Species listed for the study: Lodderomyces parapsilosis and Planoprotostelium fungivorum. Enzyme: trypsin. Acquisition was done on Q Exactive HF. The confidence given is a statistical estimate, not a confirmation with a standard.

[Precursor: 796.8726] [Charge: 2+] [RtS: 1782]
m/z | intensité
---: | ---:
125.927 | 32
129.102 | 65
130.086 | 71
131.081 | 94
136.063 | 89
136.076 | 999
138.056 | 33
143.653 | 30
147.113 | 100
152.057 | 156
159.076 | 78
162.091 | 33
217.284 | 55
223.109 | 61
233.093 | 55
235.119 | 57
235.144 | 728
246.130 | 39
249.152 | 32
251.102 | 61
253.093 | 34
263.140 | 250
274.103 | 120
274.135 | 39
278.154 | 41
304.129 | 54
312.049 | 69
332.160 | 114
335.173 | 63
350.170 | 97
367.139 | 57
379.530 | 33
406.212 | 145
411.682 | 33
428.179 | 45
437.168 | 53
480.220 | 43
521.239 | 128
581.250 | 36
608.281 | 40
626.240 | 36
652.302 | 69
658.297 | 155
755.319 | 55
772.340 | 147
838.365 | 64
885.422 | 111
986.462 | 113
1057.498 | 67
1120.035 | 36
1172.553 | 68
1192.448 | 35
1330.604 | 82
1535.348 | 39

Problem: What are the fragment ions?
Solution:
147.113: y1 +K
278.154: y2 +M
335.173: y3 +G
406.212: y4 +A
521.239: y5 +D
658.297: y6 +H
772.340: y7 +N
885.422: y8 +L
986.462: y9 +T
1057.498: y10 +A
1330.604: y13 +SAD
263.140: b2 +VY
350.170: b3 +S
129.102: y1-H2O
130.086: y1-NH3
755.319: y7-NH3
332.160: b3-H2O
235.144: a2
131.081: internal SA-CO
159.076: internal SA
223.109: internal YS-CO
233.093: internal YS-H2O
251.102: internal YS
253.093: internal HD
274.103: internal SAD
367.139: internal NHD
437.168: internal YSAD
480.220: internal LNHD
136.076: imm. Y

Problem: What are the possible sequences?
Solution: VYSADATLNHDAGMK (0.99)

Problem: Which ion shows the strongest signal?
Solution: The ion imm. Y accounts for m/z 136.076: the immonium ion of tyrosine.

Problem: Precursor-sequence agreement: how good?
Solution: The m/z should be 796.8723 in theory, so the error is +0.4 ppm.

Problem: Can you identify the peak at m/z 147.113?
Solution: What appears at m/z 147.113 is y1, namely the last residue (K), charge 1+.